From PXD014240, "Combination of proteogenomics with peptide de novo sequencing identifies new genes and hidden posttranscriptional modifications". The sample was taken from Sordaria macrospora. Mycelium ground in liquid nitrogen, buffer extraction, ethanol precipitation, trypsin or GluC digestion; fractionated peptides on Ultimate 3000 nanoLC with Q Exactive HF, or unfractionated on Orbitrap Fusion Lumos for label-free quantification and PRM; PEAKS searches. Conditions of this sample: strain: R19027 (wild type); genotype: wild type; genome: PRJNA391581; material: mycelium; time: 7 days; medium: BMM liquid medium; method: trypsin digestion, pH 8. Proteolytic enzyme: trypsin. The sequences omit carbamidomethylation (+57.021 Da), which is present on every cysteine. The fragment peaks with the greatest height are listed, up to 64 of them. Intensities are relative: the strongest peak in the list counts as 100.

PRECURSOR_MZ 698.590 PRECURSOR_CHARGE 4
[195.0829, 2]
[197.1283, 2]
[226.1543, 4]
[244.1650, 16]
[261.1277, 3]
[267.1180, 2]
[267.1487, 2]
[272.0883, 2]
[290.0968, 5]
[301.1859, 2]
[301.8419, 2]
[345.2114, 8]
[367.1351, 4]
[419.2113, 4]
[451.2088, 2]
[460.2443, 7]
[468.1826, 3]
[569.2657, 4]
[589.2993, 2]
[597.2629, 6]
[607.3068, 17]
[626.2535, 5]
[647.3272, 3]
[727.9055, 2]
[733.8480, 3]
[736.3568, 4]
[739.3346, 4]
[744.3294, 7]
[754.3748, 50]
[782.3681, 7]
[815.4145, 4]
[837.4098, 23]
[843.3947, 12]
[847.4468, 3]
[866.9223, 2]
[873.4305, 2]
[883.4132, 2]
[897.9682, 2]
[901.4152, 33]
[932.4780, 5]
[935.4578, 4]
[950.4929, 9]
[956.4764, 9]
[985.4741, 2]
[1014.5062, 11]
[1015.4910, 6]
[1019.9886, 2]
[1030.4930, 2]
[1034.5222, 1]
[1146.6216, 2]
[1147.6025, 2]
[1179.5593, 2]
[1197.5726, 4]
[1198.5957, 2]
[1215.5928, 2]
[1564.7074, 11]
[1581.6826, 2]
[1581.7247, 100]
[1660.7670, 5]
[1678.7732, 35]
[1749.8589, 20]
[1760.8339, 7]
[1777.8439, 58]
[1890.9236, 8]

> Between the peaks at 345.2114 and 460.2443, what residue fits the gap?
The gap is 115.0329, which matches aspartate (D), residue mass 115.0269.

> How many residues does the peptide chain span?
The peptide is 25 residues long.

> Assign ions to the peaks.
244.1650 -> y2 +PK, 345.2114 -> y3 +T, 460.2443 -> y4 +D, 607.3068 -> y5 +F, 754.3748 -> y6 +F, 901.4152 -> y7 +M[Oxidation], 451.2088 -> y7²⁺, 1014.5062 -> y8 +I, 290.0968 -> b3 +SSD, 597.2629 -> b6 +LGH, 744.3294 -> b7 +F, 843.3947 -> b8 +V, 956.4764 -> b9 +L, 1215.5928 -> b12 +SAT, 733.8480 -> b14²⁺ +HN, 1581.7247 -> b15 +D, 1678.7732 -> b16 +P, 1777.8439 -> b17 +V, 1890.9236 -> b18 +I, 226.1543 -> y2-H2O, 589.2993 -> y5-H2O, 736.3568 -> y6-H2O, 837.4098 -> y7-CH4SO, 419.2113 -> y7-CH4SO²⁺, 950.4929 -> y8-CH4SO, 1146.6216 -> y10-CH4SO, 1015.4910 -> y18-H2O²⁺, 272.0883 -> b3-H2O, 1197.5726 -> b12-H2O, 1564.7074 -> b15-NH3, 782.3681 -> b15-H2O²⁺, 1660.7670 -> b16-H2O, 1760.8339 -> b17-NH3, 569.2657 -> a6, 1749.8589 -> a17, 197.1283 -> PV internal, 261.1277 -> IM[Oxidation] internal, 367.1351 -> HND internal, 468.1826 -> THND internal

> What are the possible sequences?
- SSDLGHFVLSATHNDPVIM[Oxidation]FFDTPK: 99%

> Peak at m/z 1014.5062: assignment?
m/z 1014.5062 corresponds to y8, i.e. the last 8 residues (IMFFDTPK), charge 1+.

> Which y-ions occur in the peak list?
y2, y3, y4, y5, y6, y7 and y8.

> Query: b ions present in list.
b3, b6, b7, b8, b9, b12, b14, b15, b16, b17 and b18.

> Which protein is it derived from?
Nucleoporin NUP82 (SMACR_05282, A0A8S8ZLS3), residues 576 to 600.